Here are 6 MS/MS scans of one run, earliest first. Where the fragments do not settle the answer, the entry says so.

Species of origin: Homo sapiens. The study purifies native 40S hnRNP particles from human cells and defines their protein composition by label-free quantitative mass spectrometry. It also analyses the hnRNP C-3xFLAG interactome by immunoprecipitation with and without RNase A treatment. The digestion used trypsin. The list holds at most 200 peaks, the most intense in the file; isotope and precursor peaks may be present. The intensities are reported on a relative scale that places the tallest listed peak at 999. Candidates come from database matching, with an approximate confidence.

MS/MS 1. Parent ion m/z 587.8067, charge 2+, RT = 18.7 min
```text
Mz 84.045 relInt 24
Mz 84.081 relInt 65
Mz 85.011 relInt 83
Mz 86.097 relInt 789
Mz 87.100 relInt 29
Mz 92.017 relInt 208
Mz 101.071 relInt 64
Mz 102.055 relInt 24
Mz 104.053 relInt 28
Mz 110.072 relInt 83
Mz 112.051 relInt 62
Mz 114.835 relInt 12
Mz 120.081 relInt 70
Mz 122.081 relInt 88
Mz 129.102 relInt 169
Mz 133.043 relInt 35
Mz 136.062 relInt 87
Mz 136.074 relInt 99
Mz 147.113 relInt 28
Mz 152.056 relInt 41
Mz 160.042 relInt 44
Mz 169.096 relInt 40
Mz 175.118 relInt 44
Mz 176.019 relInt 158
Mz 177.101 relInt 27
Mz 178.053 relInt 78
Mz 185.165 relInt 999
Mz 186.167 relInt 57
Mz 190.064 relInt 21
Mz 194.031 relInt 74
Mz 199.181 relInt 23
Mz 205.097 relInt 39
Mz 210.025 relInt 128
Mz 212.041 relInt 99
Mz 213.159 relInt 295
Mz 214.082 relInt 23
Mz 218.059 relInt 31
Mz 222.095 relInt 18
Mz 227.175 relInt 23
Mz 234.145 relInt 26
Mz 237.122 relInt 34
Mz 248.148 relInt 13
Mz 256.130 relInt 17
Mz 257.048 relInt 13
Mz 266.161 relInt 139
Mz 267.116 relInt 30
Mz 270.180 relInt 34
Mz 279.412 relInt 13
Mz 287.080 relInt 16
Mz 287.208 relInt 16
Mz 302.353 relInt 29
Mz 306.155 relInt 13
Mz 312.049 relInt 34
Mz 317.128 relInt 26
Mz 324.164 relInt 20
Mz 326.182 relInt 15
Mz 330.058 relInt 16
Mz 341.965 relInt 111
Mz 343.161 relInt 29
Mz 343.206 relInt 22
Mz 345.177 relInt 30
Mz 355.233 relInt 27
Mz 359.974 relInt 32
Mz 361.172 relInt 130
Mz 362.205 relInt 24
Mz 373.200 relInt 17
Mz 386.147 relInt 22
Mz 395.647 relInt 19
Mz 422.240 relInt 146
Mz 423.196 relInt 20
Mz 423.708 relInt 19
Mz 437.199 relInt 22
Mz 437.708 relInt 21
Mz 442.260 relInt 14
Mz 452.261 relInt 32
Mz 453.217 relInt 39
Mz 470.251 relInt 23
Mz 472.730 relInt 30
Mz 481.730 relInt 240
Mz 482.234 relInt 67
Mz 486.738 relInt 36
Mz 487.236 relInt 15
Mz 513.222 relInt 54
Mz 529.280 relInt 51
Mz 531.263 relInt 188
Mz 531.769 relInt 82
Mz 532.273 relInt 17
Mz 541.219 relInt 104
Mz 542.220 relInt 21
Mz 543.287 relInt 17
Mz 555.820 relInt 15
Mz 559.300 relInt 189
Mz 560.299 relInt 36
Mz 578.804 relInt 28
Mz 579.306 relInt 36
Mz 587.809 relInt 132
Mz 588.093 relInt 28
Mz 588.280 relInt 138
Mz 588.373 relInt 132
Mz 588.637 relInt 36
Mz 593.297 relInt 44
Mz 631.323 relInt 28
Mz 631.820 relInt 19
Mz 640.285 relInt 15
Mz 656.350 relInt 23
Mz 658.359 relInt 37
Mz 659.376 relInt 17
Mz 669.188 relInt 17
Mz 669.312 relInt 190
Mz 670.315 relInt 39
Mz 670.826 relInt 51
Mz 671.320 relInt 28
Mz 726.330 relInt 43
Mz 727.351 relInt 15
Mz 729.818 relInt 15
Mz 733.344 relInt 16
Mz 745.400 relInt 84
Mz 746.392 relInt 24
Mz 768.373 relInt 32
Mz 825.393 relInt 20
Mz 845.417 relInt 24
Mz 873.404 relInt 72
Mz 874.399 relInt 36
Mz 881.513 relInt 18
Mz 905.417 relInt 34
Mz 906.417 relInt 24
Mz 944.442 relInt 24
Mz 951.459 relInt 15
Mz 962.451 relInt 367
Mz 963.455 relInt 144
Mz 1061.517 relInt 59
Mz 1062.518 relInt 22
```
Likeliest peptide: IVGC[+57.0215]SVHKGFA (confidence 0.99)
Mods: carbamidomethylation on C4
Precursor mass error: +2.0 ppm
Share of listed intensity explained: 55%
Organism: Homo sapiens
Ion assignments: immonium K-NH3 at 84.08, immonium L/I at 86.10, immonium L/I M+1 at 87.10, immonium H at 110.07, immonium F at 120.08, immonium C(cam) at 133.04, internal-GF-CO at 177.10, a2 at 185.17, a2 M+1 at 186.17, internal-GC[+57.0215]-CO at 190.06, internal-GF at 205.10, b2 at 213.16, internal-GC[+57.0215] at 218.06, y2 at 237.12, internal-HK at 266.16, b3 at 270.18, internal-SVH-H2O at 306.16, internal-VGC[+57.0215] at 317.13, internal-SVH at 324.16, y7++ at 373.20, y4 at 422.24, internal-SVHK at 452.26, y8++ at 453.22, internal-HKGF at 470.25, y9-H2O++ at 472.73, y9++ at 481.73, y9++ M+1 at 482.23, y10++ at 531.26, y10++ M+1 at 531.77, y10++ M+2 at 532.27, b10++ at 543.29, y5 at 559.30, y5 M+1 at 560.30, parent-H2O++ at 578.80, parent-H2O++ M+1 at 579.31, parent++ at 587.81, y6 at 658.36, y7 at 745.40, y8 at 905.42, y8 M+1 at 906.42, y9-H2O at 944.44, y9 at 962.45, y9 M+1 at 963.46, y10 at 1061.52, y10 M+1 at 1062.52

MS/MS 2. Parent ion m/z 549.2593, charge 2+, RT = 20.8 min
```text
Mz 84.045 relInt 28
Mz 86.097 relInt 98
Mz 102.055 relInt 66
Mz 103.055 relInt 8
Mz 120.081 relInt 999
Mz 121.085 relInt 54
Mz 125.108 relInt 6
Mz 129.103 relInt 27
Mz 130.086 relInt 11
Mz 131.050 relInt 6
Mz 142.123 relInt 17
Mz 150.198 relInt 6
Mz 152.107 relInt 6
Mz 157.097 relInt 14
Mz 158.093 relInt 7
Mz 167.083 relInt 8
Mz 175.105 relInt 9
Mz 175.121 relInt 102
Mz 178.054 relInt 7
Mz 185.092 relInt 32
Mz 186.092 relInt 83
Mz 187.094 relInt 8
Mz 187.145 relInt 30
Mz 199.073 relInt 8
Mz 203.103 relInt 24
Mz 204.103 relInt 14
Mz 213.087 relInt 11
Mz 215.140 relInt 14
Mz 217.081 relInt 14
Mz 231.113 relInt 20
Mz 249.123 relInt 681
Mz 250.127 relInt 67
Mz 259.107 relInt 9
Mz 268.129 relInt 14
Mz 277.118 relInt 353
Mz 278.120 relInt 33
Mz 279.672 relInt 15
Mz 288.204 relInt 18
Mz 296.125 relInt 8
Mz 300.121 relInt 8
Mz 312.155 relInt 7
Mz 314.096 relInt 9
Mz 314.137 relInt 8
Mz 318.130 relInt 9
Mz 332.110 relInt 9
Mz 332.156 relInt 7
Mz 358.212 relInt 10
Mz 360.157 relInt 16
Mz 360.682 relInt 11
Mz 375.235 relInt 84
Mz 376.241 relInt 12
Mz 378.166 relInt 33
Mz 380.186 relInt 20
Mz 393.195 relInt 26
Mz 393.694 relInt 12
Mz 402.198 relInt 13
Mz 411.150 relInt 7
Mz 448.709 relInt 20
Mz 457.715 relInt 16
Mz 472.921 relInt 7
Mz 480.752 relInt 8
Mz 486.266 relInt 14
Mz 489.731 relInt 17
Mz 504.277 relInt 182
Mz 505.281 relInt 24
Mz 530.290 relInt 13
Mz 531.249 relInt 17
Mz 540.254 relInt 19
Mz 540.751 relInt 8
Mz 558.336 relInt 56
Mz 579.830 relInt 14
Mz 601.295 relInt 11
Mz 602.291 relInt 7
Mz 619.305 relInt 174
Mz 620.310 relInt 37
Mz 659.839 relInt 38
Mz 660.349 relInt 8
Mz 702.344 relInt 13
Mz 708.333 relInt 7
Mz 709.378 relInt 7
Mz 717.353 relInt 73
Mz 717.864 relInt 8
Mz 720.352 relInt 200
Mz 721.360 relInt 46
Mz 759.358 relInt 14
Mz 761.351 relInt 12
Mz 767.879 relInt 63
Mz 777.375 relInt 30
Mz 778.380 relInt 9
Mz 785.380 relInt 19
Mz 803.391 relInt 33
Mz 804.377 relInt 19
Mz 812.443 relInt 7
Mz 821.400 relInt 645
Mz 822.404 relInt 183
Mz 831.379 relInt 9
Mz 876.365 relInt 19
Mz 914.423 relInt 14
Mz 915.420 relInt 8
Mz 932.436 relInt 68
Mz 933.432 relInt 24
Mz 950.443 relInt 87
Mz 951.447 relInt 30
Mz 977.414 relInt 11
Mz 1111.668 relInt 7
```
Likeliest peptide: FETTDESLR (confidence 0.99)
Mods: none
Precursor mass error: +0.3 ppm
Share of listed intensity explained: 83%
Ion assignments: immonium E-H2O at 84.05, immonium L/I at 86.10, immonium E at 102.06, immonium F at 120.08, immonium F M+1 at 121.09, y1-NH3 at 158.09, y1 at 175.12, internal-TT-H2O at 185.09, internal-TD-H2O at 199.07, internal-TT at 203.10, internal-TD at 217.08, a2 at 249.12, a2 M+1 at 250.13, b2-H2O at 259.11, b2 at 277.12, b2 M+1 at 278.12, y2 at 288.20, internal-TTD-H2O at 300.12, internal-DES-H2O at 314.10, internal-TTD at 318.13, internal-DES at 332.11, y3-NH3 at 358.21, b3-H2O at 360.16, y6++ at 360.68, y3 at 375.24, y3 M+1 at 376.24, b3 at 378.17, y7-H2O++ at 402.20, y4-H2O at 486.27, y4 at 504.28, y4 M+1 at 505.28, parent-H2O++ at 540.25, parent-H2O++ M+1 at 540.75, y5-H2O at 601.30, y5 at 619.31, y5 M+1 at 620.31, y6-H2O at 702.34, y6 at 720.35, y6 M+1 at 721.36, y7-H2O at 803.39, y7-NH3 at 804.38, y7 at 821.40, y7 M+1 at 822.40, y8-H2O at 932.44, y8-H2O M+1 at 933.43, y8 at 950.44, y8 M+1 at 951.45

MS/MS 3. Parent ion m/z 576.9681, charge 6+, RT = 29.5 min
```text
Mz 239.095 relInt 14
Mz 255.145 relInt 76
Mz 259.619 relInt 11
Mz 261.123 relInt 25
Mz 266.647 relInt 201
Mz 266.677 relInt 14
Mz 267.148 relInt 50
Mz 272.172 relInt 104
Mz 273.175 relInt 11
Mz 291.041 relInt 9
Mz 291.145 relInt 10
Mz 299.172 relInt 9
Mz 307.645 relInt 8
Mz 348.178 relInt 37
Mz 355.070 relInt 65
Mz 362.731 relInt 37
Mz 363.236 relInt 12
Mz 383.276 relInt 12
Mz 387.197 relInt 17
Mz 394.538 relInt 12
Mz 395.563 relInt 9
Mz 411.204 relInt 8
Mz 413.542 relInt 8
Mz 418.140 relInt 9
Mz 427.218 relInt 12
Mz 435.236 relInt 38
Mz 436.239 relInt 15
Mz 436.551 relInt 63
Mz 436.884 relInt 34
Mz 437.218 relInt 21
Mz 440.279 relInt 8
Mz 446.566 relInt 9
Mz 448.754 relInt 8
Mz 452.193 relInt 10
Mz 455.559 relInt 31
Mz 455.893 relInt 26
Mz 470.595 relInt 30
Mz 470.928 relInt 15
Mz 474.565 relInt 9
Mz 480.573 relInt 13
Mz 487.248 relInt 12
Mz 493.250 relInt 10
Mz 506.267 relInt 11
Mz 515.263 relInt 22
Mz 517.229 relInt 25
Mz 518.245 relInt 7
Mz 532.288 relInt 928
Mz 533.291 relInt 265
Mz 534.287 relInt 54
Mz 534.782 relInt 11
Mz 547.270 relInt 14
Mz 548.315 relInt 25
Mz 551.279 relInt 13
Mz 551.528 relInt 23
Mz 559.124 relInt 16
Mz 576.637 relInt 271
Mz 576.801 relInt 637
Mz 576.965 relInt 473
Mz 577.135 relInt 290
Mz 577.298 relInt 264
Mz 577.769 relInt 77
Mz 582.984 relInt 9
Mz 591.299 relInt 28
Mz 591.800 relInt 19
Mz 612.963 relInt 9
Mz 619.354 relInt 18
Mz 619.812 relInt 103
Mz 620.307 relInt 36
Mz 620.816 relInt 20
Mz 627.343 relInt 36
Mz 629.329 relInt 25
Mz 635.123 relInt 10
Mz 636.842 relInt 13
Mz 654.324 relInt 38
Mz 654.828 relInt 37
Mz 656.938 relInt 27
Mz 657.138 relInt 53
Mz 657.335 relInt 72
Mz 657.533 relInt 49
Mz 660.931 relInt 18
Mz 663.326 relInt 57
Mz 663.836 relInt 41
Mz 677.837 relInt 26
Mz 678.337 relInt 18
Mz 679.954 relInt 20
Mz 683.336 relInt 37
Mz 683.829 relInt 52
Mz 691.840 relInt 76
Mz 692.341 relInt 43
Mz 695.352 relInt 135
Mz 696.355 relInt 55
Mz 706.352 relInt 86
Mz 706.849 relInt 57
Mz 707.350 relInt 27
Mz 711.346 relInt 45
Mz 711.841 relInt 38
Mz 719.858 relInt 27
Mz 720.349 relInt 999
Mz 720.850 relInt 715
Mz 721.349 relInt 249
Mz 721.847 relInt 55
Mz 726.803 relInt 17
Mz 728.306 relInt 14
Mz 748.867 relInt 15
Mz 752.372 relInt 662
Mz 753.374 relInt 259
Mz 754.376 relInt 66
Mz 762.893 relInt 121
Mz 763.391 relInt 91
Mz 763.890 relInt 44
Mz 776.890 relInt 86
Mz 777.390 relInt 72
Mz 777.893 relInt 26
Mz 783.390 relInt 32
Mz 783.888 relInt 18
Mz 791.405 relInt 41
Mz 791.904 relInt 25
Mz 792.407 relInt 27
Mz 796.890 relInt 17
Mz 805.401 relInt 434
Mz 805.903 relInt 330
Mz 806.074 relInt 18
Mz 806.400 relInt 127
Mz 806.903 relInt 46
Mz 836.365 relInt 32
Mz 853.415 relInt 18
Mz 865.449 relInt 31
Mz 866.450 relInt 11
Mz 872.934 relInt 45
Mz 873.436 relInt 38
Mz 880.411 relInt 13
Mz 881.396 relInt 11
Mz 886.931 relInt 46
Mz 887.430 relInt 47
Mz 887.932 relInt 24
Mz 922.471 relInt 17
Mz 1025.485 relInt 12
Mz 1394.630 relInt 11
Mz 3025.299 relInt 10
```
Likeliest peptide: LLRDLEYKTVSVTLDPQSASGYLQLSEDWK as its M+2 isotope (confidence 0.45)
Ion assignments: b3 at 383.28, parent^6 at 576.64, parent^6 M+1 at 576.80, parent^6 M+2 at 576.97, parent^6 M+3 at 577.14, b15+++ at 582.98, y9++ at 591.30, y9++ M+1 at 591.80, y10++ at 619.81, y11-H2O++ at 654.32, y11-H2O++ M+1 at 654.83, y11++ at 663.33

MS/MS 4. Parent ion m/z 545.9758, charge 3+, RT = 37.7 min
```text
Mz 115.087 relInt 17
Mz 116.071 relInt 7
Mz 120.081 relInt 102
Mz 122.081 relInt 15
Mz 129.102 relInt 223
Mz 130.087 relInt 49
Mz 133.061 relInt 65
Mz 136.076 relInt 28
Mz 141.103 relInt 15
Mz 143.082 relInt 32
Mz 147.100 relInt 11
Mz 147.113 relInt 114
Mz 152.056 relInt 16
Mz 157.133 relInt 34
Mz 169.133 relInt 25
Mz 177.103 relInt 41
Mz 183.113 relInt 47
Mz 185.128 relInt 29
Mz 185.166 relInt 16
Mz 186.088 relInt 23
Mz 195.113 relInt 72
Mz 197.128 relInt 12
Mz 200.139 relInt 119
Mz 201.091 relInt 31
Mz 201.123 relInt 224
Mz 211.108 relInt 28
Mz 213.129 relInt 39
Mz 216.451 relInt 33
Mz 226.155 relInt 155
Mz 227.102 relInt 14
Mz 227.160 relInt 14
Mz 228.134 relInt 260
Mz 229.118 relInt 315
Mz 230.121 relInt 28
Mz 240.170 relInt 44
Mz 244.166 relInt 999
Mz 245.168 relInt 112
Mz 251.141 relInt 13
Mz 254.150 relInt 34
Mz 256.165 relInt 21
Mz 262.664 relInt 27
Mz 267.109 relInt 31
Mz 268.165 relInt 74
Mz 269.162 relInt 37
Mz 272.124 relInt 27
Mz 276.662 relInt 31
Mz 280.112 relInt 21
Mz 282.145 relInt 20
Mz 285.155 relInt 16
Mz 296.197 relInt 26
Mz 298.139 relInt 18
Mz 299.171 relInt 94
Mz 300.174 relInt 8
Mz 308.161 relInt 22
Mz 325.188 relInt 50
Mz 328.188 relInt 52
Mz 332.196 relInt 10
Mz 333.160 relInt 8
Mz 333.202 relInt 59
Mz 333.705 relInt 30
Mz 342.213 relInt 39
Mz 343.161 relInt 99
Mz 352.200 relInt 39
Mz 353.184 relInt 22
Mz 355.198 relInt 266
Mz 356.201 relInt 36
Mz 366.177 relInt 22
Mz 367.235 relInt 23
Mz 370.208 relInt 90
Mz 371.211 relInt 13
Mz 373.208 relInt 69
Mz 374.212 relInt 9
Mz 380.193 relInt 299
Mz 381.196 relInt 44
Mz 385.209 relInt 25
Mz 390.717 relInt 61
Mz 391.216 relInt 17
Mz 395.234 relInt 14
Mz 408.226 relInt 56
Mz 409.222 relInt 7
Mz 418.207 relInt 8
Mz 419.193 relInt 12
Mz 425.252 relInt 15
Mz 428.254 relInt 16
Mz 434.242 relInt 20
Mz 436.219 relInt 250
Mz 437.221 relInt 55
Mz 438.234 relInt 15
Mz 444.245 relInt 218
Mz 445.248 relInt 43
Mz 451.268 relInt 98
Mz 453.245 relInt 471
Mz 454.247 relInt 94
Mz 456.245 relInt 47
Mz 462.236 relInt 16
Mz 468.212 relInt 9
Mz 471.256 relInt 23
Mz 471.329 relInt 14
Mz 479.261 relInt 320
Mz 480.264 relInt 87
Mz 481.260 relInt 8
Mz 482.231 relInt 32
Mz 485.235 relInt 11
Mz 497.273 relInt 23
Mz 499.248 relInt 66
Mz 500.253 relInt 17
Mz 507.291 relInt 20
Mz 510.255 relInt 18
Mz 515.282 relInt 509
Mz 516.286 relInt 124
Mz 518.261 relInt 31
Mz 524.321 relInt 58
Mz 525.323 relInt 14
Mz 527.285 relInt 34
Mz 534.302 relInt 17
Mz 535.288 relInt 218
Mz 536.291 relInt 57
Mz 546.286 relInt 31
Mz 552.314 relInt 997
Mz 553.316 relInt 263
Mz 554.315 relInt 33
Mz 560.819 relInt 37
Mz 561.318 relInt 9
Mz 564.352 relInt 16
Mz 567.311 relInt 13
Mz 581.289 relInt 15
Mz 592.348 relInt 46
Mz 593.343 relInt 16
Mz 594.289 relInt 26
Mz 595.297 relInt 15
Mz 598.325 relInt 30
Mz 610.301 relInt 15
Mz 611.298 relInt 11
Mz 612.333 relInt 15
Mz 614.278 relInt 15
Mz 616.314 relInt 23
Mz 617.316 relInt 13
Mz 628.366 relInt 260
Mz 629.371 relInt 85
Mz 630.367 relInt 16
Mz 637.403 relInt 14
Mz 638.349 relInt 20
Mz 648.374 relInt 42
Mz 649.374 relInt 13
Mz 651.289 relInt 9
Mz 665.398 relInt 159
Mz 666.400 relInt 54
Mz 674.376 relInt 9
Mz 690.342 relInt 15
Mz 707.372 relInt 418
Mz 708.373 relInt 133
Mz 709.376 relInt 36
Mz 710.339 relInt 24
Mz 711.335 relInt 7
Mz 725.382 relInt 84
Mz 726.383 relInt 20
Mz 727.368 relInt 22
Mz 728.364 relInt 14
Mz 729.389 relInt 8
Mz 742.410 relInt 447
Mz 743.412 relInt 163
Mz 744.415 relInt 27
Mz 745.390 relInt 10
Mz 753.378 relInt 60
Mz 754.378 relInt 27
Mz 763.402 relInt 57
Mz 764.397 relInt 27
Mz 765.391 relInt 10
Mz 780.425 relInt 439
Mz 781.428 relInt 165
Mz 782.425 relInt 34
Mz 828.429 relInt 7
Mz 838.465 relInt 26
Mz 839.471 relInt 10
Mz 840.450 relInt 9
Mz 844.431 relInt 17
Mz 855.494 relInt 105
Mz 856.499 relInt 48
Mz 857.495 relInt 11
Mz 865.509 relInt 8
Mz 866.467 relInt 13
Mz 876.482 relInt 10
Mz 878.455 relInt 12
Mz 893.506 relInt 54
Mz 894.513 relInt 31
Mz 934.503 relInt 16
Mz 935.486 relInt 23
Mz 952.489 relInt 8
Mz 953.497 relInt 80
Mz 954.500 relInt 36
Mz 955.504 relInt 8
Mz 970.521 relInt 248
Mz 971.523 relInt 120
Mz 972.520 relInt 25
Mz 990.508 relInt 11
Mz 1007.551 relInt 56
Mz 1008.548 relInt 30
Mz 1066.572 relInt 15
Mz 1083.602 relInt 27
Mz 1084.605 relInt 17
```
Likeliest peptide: no confident match

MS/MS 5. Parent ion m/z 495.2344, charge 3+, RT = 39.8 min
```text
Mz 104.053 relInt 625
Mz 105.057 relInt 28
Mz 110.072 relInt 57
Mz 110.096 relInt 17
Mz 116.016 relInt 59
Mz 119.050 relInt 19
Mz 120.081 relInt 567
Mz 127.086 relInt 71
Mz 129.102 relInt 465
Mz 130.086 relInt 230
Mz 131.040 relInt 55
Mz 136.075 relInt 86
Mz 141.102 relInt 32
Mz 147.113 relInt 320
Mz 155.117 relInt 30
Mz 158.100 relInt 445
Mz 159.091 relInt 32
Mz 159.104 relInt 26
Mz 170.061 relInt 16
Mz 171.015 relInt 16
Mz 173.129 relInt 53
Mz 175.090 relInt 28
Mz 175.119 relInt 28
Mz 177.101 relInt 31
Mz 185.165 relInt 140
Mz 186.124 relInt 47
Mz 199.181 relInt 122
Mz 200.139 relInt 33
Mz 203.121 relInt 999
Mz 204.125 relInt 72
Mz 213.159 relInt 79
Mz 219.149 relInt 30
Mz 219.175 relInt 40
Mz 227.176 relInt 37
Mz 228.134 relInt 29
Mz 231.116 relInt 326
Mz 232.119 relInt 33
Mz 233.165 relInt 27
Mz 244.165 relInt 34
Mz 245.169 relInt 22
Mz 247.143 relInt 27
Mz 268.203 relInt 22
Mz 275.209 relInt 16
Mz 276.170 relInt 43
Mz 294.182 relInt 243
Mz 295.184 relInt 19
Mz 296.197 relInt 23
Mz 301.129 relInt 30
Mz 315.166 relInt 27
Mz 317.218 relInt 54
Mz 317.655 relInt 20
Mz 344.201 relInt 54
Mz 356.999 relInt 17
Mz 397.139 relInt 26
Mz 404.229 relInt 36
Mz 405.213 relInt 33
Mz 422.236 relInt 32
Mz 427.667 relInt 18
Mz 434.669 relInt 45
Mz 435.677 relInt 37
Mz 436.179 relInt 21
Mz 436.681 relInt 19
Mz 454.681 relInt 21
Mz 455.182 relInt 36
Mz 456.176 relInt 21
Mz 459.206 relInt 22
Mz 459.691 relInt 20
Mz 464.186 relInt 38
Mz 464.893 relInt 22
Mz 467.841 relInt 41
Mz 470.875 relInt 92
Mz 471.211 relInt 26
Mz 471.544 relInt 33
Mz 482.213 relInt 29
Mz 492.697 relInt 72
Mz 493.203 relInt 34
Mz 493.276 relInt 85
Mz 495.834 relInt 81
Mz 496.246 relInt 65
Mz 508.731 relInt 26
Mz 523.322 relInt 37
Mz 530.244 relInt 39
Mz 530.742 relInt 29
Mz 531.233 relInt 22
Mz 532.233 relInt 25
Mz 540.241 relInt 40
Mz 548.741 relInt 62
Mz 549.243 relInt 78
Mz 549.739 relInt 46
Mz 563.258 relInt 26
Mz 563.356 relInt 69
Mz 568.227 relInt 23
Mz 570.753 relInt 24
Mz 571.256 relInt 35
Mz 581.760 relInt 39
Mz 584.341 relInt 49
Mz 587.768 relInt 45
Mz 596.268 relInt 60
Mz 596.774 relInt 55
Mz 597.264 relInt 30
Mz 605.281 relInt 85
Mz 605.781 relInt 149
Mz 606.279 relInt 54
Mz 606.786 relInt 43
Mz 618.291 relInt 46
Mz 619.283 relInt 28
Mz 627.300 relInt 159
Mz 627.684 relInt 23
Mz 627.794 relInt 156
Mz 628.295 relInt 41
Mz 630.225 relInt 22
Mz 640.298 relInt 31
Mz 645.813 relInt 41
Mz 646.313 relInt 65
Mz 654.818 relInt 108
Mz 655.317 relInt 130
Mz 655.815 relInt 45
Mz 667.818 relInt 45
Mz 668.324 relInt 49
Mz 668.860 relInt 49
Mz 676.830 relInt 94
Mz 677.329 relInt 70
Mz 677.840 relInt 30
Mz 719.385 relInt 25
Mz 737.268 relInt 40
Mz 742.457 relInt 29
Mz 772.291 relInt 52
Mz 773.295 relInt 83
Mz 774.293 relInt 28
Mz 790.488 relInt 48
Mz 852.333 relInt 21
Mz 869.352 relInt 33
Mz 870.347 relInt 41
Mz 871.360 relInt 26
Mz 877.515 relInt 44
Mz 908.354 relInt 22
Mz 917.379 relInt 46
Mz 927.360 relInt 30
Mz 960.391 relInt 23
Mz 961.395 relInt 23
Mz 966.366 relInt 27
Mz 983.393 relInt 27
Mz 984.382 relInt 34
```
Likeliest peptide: MVIITGPPEAQFK + an iron(III) ion in place of three protons (+52.911 Da) (site open) (confidence 0.90)
Ion assignments: immonium M at 104.05, immonium M M+1 at 105.06, immonium F at 120.08, y1-H2O at 129.10, y1-NH3 at 130.09, y1 at 147.11, internal-VI-CO at 185.17, internal-II-CO at 199.18, a2 at 203.12, a2 M+1 at 204.13, internal-VI at 213.16, internal-II at 227.18, b2 at 231.12, b2 M+1 at 232.12, y4++ at 247.14, y2-H2O at 276.17, y2 at 294.18, y2 M+1 at 295.18, b3 at 344.20, y3-H2O at 404.23, y3-NH3 at 405.21, y3 at 422.24, y8-H2O++ at 454.68, y4 at 493.28, y10++ at 570.75, y11-H2O++ at 618.29, y11++ at 627.30, y12-H2O++ at 667.82, y12-NH3++ at 668.32, y12++ at 676.83, y12++ M+1 at 677.33, y6 at 772.29, y7 at 869.35, y8-H2O at 908.35

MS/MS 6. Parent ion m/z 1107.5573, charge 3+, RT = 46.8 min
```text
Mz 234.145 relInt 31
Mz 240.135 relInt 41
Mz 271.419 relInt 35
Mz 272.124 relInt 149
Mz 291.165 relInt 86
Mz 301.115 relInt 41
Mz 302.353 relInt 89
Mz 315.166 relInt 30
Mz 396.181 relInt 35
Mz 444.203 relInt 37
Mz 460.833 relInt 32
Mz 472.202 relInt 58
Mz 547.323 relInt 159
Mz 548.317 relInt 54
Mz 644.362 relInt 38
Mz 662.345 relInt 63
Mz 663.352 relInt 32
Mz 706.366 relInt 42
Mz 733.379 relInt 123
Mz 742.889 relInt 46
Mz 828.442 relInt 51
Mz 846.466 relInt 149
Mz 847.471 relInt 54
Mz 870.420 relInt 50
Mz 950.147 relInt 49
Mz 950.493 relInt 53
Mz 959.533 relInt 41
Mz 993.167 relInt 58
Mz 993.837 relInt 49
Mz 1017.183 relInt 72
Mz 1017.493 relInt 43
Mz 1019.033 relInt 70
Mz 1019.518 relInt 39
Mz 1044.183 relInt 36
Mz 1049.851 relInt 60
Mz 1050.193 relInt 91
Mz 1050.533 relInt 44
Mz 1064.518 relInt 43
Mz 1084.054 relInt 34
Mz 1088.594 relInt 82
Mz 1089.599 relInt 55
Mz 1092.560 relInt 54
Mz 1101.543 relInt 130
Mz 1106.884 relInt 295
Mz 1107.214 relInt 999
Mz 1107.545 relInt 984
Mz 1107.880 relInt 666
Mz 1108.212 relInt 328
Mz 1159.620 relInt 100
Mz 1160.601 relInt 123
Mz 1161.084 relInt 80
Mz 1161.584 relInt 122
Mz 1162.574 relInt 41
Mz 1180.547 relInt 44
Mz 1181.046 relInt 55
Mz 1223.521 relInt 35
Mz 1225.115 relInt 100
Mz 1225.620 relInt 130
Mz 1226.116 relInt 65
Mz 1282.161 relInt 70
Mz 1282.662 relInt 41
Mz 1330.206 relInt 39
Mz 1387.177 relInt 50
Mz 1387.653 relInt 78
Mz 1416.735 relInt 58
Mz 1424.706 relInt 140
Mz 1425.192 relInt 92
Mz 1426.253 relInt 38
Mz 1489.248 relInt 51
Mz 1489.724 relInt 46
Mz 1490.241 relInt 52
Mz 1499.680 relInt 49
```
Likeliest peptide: GDVAEGDLIEHFSQFGTVEKAEIIADKQSGK as its M+2 isotope (confidence 0.70) / GDVAEGDLIEHFSQ[+0.9840]FGTVEKAEIIADKQSGK as its M+1 isotope (confidence 0.20)
Organism: Homo sapiens
Ion assignments for the leading candidate: b3 at 272.12, y3 at 291.17, internal-ADK at 315.17, b5 at 472.20, y5 at 547.32, y12++ at 644.36, y6 at 662.35, y6 M+1 at 663.35, y7 at 733.38, y8-H2O at 828.44, y8 at 846.47, y8 M+1 at 847.47, b9 at 870.42, y9 at 959.53, y10 at 1088.59, y10 M+1 at 1089.60, parent+++ at 1106.88, parent+++ M+1 at 1107.21, parent+++ M+2 at 1107.55, parent+++ M+3 at 1107.88, y11 at 1159.62, y21++ at 1160.60, b22++ at 1180.55, b22++ M+1 at 1181.05, y22++ at 1225.12, y22++ M+1 at 1225.62, y22++ M+2 at 1226.12, y25-NH3++ at 1387.18